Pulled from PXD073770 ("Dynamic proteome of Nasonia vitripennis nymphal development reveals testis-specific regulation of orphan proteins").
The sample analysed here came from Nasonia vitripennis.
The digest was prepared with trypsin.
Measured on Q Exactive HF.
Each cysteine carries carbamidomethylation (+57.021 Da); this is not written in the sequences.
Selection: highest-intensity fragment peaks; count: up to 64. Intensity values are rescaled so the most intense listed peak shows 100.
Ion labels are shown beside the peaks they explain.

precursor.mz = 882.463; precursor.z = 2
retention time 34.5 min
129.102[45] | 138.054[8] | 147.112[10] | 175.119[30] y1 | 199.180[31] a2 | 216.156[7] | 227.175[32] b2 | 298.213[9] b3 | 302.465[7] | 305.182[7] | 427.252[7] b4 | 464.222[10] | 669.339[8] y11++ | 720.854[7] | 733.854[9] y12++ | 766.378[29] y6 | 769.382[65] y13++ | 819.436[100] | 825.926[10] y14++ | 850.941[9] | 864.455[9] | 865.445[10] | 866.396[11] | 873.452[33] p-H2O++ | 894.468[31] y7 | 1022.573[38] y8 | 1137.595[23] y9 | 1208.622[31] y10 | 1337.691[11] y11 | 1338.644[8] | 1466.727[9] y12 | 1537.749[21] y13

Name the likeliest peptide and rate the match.
LIAEEADKKYEEVAR
ID confidence: 0.99

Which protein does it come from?
Tropomyosin (A0A7M7QIL1), residues 341 to 355; it is shared, with other genes numbering 11.